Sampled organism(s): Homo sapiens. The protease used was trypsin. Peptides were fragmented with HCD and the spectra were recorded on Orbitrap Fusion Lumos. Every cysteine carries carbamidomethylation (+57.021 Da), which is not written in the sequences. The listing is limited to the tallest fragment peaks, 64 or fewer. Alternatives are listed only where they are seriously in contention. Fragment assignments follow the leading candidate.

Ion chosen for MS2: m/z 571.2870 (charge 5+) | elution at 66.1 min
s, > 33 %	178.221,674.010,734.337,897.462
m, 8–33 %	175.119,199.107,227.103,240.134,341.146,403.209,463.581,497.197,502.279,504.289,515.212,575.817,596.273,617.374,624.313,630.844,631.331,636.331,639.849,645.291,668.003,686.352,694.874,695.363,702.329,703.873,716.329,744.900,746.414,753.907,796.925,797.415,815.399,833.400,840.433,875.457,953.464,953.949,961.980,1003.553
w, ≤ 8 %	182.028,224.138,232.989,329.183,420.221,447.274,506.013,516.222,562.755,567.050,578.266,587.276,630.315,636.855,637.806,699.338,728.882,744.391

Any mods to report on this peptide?
Yes, the peptide bears a diglycine remnant of ubiquitin on K22.

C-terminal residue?
Arginine [R].

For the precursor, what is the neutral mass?
2851.399 Da, which is the difference m/z − 1.00728 multiplied by 5.

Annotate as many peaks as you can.
175.119 = y1+, 504.289 = y3+, 617.374 = y4+, 746.414 = y5+, 875.457 = y6+, 1003.553 = y7+, 502.279 = y7++, 575.817 = y8++, 639.849 = y9++, 703.873 = y10++, 796.925 = y12++, 840.433 = y13++, 897.462 = y14++, 961.980 = y15++, 674.010 = y16+++, 734.337 = b6+, 833.400 = b7+, 587.276 = b10++, 630.844 = y9-H2O++, 631.331 = y9-NH3++, 694.874 = y10-H2O++, 695.363 = y10-NH3++, 744.900 = y11-NH3++, 953.464 = y15-NH3++, 240.134 = b2-H2O+, 645.291 = b5-H2O+, 716.329 = b6-H2O+, 815.399 = b7-H2O+, 578.266 = b10-H2O++, 199.107 = internal-PE-CO, 227.103 = internal-PE, 341.146 = internal-PEN, 515.212 = internal-PENSS

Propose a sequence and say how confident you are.
EKEEFAVPENSSVQQFKEEISK(gg)R
ID confidence: confident
Other possibilities: n/a

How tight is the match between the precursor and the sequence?
We calculate m/z 571.2870, so the error is -0.1 ppm.

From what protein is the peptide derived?
Ubiquilin-1 (UBQLN1, Q9UMX0), residues 46 to 68.